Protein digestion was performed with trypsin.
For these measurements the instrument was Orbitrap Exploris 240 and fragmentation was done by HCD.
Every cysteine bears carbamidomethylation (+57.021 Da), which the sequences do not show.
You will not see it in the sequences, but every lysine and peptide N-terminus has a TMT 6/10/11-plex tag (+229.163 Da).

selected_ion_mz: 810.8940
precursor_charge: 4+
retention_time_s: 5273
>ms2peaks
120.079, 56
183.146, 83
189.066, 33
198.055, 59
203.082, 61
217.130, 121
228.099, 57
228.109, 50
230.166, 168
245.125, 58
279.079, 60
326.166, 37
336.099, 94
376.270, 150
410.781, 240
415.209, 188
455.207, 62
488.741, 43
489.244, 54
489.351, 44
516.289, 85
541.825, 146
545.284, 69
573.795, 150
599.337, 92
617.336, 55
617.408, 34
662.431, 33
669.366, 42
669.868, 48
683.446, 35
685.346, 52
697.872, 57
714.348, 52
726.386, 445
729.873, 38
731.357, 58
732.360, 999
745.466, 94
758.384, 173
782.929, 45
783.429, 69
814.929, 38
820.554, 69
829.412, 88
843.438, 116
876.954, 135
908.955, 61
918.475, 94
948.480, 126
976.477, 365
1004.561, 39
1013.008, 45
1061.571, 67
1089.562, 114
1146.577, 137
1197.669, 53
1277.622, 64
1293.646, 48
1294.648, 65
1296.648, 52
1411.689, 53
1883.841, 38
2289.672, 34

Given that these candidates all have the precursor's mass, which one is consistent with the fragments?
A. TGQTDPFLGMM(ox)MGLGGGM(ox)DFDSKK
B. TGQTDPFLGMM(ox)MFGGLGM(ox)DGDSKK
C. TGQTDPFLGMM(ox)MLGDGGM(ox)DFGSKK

Answer: A

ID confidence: 0.85
Could also be: TGQTDPFLGMMM(ox)GLGGGM(ox)DFDSKK	0.05; TGQTDPFLGM(ox)MMGLGGGM(ox)DFDSKK	0.05
Fragment annotation, assuming the first: b5 (732.360), y10-CH4SO(2+) (726.386), b7 (976.477), y3(2+) (410.781), y10(2+) (758.384), tag ion (230.166), y1 (376.270), y5(2+) (541.825), b9 (1146.577), y13-CH4SO(2+) (876.954), a7 (948.480), PF-CO internal (217.130), y12(2+) (843.438), b8 (1089.562), GMM(ox) internal (336.099), y6(2+) (599.337), b6 (829.412), b3 (516.289), y3 (820.554), y11-CH4SO(2+) 13C (783.429), a8 (1061.571), b10 (1277.622), y13(2+) (908.955), MM(ox) internal (279.079), PF internal (245.125), y9-CH4SO(2+) (697.872), imm(F) (120.079), b4 (617.336), y6 (1197.669), b5-H2O (714.348), y11-CH4SO(2+) (782.929), y11(2+) (814.929), y9(2+) (729.873), GM internal (189.066)